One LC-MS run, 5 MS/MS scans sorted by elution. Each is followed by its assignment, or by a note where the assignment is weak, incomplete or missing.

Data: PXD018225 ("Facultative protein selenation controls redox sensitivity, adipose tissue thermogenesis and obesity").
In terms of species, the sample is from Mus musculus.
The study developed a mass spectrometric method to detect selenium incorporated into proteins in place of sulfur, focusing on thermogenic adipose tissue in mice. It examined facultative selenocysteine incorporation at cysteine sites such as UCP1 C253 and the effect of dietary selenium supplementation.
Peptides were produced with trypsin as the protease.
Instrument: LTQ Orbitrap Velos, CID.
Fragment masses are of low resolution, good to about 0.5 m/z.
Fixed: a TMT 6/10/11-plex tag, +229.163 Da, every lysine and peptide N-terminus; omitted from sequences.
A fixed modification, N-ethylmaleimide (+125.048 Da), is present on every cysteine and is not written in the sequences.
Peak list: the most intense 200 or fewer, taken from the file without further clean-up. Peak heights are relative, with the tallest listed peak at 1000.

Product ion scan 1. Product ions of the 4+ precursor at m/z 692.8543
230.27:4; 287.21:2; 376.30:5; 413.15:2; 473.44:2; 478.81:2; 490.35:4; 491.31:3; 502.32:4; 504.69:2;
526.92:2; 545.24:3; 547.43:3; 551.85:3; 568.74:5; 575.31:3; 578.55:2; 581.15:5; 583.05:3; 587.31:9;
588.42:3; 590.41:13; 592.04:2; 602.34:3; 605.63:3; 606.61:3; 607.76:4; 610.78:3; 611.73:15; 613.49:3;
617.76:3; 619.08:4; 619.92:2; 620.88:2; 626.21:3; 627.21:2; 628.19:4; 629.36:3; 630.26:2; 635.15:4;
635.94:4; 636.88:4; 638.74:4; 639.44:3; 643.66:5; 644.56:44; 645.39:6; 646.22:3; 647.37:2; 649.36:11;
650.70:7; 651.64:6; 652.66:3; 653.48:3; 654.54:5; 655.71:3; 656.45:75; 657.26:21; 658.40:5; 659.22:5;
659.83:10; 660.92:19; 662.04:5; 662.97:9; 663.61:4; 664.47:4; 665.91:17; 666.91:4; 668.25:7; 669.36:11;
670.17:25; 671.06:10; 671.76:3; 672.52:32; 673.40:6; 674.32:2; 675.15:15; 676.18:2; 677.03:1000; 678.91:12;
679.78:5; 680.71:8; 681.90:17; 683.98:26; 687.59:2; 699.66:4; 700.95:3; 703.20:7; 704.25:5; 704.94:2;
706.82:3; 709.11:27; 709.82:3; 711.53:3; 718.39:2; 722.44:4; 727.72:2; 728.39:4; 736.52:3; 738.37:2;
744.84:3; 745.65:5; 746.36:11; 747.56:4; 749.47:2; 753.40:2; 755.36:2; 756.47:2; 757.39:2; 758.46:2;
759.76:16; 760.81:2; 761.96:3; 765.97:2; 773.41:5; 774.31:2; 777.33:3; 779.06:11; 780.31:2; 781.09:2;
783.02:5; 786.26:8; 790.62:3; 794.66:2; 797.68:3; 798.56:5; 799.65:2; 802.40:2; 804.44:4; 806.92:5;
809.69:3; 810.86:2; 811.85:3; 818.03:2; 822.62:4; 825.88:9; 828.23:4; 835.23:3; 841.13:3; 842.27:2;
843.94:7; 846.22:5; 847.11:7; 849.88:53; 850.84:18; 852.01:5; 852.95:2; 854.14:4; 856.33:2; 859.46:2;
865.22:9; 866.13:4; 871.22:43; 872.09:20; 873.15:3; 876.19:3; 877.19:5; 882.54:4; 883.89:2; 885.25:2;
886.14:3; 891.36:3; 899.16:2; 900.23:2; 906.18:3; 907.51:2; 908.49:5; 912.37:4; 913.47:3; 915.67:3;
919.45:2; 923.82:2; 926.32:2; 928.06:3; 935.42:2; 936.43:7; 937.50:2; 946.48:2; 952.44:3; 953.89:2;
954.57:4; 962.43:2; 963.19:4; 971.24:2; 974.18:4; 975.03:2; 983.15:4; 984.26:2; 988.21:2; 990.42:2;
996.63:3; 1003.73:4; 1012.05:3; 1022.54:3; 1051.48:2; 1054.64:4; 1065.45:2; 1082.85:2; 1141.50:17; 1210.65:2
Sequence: GMGP[Oxidation]GTPAGYGRGR[Methyl]EEYEGPNK - doubtful, 20%; or GM[Oxidation]GPGTPAGYGR[Methyl]GREEYEGPNK - doubtful, 5%; or GM[Oxidation]GPGTPAGYGRGR[Methyl]EEYEGPNK - doubtful, 5%
Localization is not certain.
Annotated peaks (top candidate): {"644.56": "y4", "645.39": "y4 isotope"}

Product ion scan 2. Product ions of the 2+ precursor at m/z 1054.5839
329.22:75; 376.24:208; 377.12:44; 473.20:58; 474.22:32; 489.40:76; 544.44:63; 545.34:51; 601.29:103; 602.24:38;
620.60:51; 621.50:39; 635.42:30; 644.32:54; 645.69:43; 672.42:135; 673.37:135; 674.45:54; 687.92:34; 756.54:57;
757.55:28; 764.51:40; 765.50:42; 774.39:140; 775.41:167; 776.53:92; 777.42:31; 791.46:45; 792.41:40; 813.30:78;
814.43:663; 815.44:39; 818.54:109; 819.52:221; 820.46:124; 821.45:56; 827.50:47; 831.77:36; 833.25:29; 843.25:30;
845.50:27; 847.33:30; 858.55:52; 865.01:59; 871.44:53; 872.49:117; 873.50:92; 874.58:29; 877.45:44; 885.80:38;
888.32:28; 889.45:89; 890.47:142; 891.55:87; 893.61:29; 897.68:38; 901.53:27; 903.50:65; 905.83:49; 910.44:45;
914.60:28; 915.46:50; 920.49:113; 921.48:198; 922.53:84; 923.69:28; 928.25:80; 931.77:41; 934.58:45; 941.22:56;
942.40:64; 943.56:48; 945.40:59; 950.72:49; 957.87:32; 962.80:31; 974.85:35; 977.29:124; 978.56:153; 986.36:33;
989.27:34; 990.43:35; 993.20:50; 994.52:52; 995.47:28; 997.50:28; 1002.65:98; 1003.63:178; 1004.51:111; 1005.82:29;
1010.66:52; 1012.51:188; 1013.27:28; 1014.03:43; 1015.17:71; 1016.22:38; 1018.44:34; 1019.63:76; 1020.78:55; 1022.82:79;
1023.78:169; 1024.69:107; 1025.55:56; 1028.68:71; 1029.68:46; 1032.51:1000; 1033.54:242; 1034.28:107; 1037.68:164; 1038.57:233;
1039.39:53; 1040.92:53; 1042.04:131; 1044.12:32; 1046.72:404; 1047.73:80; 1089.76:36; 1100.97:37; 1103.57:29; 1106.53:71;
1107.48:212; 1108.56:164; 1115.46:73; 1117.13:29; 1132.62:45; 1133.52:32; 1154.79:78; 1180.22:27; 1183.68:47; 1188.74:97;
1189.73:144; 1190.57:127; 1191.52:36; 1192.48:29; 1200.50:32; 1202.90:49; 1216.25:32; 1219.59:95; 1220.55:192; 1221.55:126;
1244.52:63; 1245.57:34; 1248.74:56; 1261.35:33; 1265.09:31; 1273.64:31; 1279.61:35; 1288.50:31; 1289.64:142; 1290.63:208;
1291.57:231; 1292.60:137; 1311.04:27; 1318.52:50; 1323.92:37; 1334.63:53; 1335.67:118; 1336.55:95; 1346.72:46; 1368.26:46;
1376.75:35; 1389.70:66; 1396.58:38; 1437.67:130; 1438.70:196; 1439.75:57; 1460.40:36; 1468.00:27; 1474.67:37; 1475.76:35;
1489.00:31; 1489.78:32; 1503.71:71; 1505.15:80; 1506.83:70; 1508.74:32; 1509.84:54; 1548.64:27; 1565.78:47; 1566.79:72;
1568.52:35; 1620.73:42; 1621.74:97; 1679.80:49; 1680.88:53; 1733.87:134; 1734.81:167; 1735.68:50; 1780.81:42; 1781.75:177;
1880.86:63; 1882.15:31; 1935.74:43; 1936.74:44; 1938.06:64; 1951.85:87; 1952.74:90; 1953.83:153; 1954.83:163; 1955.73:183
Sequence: VTNGAFTGEIS[Formyl]PGMIK - tentative, 40%
Annotated peaks: {"329.22": "b1", "376.24": "y1", "377.12": "y1 isotope", "489.40": "y2", "544.44": "b3", "601.29": "b4", "602.24": "b4 isotope", "644.32": "a5", "672.42": "b5", "774.39": "y5", "791.46": "a6", "819.52": "b6", "820.46": "b6 isotope", "872.49": "y6-NH3", "889.45": "y6", "890.47": "y15++", "903.50": "b7-NH3", "920.49": "b7", "1002.65": "y7", "1106.53": "b9", "1188.74": "y9", "1219.59": "b10", "1289.64": "y10", "1334.63": "b11", "1489.78": "y12-H2O"}

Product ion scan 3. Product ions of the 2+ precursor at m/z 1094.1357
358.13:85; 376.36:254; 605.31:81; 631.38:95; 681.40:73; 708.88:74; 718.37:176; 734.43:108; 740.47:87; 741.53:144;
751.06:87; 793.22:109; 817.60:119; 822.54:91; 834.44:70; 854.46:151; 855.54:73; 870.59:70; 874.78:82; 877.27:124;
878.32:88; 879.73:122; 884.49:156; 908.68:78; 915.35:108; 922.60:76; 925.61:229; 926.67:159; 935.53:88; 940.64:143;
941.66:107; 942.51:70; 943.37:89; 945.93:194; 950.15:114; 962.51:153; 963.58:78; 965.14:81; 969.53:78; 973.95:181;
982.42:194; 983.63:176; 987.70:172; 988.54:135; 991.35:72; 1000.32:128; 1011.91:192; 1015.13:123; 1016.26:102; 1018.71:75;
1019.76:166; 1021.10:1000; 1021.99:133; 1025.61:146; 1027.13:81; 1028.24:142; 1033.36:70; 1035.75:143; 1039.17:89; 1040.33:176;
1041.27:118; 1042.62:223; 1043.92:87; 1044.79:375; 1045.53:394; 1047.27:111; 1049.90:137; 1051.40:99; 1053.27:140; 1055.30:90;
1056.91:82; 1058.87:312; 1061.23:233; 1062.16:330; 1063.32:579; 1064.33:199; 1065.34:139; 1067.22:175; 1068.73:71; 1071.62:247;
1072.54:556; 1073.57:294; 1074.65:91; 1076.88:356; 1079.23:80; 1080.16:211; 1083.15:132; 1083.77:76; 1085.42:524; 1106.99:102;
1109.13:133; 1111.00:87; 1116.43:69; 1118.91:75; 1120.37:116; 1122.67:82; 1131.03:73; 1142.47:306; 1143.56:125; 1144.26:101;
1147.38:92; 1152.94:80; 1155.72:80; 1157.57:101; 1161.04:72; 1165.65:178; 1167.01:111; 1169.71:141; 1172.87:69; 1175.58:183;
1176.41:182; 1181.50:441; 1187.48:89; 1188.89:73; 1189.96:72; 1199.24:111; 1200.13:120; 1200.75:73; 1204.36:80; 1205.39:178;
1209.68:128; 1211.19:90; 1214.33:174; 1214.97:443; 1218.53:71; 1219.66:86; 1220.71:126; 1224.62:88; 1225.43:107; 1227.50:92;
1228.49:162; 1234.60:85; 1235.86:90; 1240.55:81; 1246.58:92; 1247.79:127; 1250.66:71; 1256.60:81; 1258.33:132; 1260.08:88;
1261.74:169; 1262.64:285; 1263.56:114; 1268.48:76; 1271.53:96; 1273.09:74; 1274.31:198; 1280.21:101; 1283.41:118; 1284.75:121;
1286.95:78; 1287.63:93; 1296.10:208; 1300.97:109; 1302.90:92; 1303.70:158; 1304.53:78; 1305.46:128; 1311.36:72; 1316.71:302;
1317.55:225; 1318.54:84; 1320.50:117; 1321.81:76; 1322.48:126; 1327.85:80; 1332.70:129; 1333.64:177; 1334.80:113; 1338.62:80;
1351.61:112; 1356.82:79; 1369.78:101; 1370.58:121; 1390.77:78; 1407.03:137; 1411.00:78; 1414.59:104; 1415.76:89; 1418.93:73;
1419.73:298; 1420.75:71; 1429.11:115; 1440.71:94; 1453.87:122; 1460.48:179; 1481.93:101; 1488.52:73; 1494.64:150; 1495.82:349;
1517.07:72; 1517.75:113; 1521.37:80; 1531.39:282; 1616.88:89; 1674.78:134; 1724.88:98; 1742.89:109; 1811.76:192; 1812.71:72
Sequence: unidentified

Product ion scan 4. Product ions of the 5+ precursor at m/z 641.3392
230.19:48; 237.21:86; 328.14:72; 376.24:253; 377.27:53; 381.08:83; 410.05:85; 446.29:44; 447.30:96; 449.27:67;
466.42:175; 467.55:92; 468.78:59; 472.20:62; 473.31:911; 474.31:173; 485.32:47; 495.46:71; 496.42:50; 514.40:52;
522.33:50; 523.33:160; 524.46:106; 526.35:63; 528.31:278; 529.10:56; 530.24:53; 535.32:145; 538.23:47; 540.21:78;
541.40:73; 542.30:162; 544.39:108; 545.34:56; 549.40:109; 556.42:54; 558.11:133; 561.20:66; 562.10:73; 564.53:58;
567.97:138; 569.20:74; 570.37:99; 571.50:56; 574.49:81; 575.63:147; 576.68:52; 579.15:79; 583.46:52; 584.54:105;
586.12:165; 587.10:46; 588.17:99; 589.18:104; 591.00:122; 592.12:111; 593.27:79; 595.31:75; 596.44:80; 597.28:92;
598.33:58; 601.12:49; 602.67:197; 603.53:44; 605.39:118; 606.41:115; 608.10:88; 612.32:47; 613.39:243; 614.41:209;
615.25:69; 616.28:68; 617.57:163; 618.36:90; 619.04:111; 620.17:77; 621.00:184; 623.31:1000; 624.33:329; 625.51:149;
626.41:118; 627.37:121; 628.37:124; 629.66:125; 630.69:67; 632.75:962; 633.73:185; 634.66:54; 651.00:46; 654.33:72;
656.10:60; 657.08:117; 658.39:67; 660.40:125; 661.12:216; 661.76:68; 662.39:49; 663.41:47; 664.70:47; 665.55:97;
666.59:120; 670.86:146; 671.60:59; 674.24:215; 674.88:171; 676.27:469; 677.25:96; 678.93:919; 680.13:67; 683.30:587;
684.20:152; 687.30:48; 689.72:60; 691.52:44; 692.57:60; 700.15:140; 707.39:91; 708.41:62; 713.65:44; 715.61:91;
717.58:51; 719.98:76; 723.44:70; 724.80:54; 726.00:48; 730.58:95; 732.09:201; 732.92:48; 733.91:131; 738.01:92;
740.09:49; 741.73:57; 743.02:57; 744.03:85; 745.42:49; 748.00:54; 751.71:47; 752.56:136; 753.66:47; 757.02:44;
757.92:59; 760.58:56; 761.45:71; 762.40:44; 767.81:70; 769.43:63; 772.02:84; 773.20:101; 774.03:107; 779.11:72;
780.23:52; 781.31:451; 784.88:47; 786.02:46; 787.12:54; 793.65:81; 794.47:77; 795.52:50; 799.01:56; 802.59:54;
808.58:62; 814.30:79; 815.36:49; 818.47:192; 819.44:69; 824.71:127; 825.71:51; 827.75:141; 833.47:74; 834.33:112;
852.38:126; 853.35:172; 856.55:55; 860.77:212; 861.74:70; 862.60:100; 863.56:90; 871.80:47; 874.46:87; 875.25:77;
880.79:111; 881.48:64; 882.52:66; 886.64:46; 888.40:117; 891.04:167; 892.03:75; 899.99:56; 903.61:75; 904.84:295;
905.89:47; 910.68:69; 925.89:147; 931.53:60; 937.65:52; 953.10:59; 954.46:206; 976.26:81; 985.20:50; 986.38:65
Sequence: LASLFGLDQATMGHGNEFFQYTAPK with an M+1 precursor - fairly confident, 85%
Modifications: only the fixed ones
Bonds covered: 7 of 24
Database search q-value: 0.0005
Protein match: FK506-binding protein 15 (Fkbp15, Q6P9Q6)
Organism: Mus musculus
Order taken from the database: L1-F5, D8-A10, T11-T22
Annotated peaks: {"376.24": "y1", "377.27": "y1 isotope", "473.31": "y2", "474.31": "y2 isotope", "544.39": "y3", "623.31": "b10++", "761.45": "b5", "762.40": "b5 isotope", "818.47": "b6", "819.44": "b6 isotope", "931.53": "b7"}

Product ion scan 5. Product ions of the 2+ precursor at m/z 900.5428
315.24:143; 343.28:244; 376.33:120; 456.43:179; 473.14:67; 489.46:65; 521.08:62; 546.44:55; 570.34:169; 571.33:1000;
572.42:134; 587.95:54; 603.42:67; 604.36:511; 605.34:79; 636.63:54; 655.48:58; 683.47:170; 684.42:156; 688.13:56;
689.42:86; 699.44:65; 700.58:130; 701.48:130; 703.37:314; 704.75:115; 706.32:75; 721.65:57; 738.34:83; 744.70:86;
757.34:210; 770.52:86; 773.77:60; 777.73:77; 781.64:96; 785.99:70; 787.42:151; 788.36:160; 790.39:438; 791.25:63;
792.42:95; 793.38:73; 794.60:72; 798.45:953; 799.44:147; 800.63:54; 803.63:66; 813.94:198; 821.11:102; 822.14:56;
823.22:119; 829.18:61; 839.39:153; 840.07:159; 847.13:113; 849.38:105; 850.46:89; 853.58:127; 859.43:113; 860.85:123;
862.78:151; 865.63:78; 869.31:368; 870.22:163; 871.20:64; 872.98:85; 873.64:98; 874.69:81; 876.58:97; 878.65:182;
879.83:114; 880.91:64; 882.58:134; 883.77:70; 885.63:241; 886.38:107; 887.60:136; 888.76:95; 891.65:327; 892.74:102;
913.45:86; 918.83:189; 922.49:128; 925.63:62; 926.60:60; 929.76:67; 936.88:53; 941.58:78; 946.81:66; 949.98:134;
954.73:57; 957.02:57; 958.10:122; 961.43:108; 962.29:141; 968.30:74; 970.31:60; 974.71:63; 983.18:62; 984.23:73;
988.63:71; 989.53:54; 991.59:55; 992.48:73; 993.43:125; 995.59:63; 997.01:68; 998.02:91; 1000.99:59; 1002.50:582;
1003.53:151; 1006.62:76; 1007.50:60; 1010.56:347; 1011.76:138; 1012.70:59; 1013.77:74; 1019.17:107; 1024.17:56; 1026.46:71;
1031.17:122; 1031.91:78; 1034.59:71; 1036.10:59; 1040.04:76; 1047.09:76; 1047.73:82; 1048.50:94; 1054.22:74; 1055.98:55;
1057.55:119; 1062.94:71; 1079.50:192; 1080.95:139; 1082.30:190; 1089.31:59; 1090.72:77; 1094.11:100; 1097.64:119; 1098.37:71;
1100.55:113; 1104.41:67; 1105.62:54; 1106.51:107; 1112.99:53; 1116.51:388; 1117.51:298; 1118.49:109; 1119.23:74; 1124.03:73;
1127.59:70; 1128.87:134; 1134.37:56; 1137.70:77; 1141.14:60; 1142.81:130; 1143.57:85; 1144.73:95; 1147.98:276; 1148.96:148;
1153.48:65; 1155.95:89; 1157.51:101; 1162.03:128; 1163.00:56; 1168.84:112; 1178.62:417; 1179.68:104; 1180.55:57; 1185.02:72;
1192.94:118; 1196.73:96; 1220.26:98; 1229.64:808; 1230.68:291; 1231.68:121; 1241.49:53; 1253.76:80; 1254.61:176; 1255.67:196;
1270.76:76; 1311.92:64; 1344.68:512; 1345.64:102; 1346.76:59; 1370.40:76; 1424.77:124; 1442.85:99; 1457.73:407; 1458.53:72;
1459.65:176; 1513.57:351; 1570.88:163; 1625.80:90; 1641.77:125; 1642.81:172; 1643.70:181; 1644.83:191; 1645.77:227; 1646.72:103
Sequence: LININ[Deamidated]VLSVCK - leaning, 80%; or LIN[Deamidated]INVLSVCK - doubtful, 20%
Localization is not certain.
Protein match: Very-long-chain 3-oxoacyl-CoA reductase (Hsd17b12, O70503)
Organism: Mus musculus
Annotated peaks (top candidate): {"315.24": "a1", "343.28": "b1", "376.33": "y1", "456.43": "b2", "570.34": "b3", "604.36": "y2", "605.34": "y2 isotope", "655.48": "a4", "683.47": "b4", "703.37": "y3", "790.39": "y4", "791.25": "y4 isotope", "798.45": "b5", "799.44": "b5 isotope", "891.65": "parent-H2O++", "1002.50": "y6", "1003.53": "y6 isotope", "1010.56": "b7", "1011.76": "b7 isotope", "1097.64": "b8", "1100.55": "y7-NH3", "1178.62": "b9-H2O", "1196.73": "b9", "1230.68": "y8", "1231.68": "y8 isotope", "1344.68": "y9", "1345.64": "y9 isotope", "1424.77": "b10", "1457.73": "y10"}